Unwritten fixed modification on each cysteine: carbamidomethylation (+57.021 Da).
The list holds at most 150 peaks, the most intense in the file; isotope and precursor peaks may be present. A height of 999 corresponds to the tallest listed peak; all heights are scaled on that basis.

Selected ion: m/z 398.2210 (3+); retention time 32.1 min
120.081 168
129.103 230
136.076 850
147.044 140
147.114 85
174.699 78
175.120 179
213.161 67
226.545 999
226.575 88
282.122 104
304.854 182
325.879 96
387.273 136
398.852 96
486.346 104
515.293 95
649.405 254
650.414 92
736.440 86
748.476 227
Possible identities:
1. YGSHVYVLVR (prob. 0.99)
Molecular formula: C56H85N15O14; Calculated monoisotopic mass: 1191.6400 Da; Precursor mass error: +0.9 ppm; Share of listed intensity explained: 48%; Bonds covered: 6 of 9; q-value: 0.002; Neutral mass: 1191.641 Da; Residues the ladder does not order: G2-H4, L8-V9
Peak annotations:
mz,ion
136.076,imm(Y)
649.405,y(5)
748.476,y(6)
175.120,y(1)
387.273,y(3)
486.346,y(4)
282.122,GSH internal
515.293,y(9)++
650.414,y(5) isotope
213.161,VL internal

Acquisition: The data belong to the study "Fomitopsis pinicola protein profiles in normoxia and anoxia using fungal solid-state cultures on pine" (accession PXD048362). The sample was obtained from Fomitopsis pinicola. Proteins were cut into peptides with trypsin. Which instrument? Orbitrap Exploris 480.